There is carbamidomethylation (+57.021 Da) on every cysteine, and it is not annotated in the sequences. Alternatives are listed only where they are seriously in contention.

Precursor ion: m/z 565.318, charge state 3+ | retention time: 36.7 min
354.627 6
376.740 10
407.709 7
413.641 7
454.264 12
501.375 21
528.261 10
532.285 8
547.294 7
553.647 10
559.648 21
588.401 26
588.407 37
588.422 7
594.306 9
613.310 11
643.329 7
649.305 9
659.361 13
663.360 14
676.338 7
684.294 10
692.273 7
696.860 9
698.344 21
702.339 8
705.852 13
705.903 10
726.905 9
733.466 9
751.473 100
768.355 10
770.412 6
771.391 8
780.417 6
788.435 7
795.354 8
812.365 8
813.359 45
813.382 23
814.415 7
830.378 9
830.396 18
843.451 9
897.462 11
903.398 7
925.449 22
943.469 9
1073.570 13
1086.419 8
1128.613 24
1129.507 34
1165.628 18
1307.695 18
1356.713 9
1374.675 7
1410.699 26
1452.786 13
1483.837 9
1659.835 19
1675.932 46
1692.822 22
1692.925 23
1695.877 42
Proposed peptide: QLKTEDDIYSILKK
Assignment confidence: highly likely, 90%
Modified residues: none; Theoretical neutral mass: 1692.9298 Da; Matched intensity: 36%; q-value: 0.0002; Precursor neutral mass: 1692.932 Da; Residues whose order the peaks leave open: Q1-L2, K3-D7, I11-K14
Fragment annotation:
  454.264 b4-17
  501.375 y4
  559.648 p-17^3+
  588.407 y5
  698.344 b6-17
  726.905 y12^2+
  733.466 y6-18
  751.473 y6
  812.365 b7-18
  813.359 b7-17
  830.396 b7
  925.449 b8-18
  943.469 b8
  1307.695 y11-17
  1452.786 y12

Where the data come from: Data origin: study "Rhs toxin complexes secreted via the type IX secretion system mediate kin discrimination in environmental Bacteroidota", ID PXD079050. The sample comes from Chryseobacterium nematophagum. Conditions of this sample: material: culture supernatant (secreted proteins); time: overnight culture; extract: TCA precipitation. The enzyme used for digestion was trypsin. Run on timsTOF HT.